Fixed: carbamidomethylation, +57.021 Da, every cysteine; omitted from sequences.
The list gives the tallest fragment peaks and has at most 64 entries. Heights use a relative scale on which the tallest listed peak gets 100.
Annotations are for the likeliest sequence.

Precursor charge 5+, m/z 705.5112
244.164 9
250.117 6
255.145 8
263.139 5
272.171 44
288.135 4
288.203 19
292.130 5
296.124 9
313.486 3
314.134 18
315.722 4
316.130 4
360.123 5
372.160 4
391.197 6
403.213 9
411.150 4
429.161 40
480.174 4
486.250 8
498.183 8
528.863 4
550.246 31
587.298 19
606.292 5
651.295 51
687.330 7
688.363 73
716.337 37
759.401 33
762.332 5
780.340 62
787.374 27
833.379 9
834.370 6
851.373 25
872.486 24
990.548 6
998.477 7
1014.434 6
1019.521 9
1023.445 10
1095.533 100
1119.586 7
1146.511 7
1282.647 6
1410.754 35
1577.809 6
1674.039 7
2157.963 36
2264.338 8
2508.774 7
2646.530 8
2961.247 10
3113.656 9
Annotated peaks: 255.145 is y2-NH3, 272.171 is y2, 296.124 is PTD-H2O internal, 314.134 is PTD internal, 403.213 is y3, 429.161 is PTDD internal, 486.250 is y4-CH4SO, 550.246 is y4, 587.298 is y5-CH4SO, 651.295 is y5, 716.337 is y6-CH4SO, 762.332 is y6-H2O, 780.340 is y6, 787.374 is y7-CH4SO, 833.379 is b14(2+), 851.373 is y7, 1014.434 is b17-NH3(2+), 2157.963 is b18
Possible peptides: {"FSNYSNSVHQQHHVYSEIPTDDSAETM[Oxidation]MPR": 0.80, "FSNYSNSVHQQHHVYSEIPTDDSAETMM[Oxidation]PR": 0.10}
Too few site-determining ions to place the modification firmly.
Protein match: Erythrocyte membrane protein, putative (A0A5K4F7L8)
Species: Schistosoma mansoni

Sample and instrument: Sample: Schistosoma mansoni. Protease for the digest: trypsin.